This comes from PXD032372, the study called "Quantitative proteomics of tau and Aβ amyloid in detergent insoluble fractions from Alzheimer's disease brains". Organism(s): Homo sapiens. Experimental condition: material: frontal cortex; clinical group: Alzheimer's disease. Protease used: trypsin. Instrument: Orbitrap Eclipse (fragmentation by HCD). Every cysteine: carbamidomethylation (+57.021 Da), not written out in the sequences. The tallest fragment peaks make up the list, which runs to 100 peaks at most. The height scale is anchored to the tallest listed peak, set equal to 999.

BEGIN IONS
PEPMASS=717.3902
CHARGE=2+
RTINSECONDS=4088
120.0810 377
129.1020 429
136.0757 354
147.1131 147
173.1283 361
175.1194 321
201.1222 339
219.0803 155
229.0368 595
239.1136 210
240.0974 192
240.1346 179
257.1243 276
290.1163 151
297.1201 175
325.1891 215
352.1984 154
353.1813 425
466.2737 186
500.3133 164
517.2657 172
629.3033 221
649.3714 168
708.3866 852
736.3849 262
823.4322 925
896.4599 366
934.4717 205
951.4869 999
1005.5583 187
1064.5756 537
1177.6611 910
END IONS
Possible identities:
- QQLIQSSFVVER (very high, 99%)
Modified residues: none | Formula: C63H104N18O20 | Matched intensity: 58% | Bonds covered: 6 of 11 | Observed mass: 1432.766 Da | Termini: one end was not made by the enzyme
Marked peaks:
* 951.49 = y8
* 823.43 = y7
* 1177.66 = y10
* 708.39 = precursor-H2O^2
* 1064.58 = y9
* 353.18 = b3-NH3
* 120.08 = imm. F
* 175.12 = y1
* 257.12 = b2
* 239.11 = b2-H2O
* 934.47 = y8-NH3
* 240.10 = b2-NH3
* 649.37 = y5
* 352.20 = b3-H2O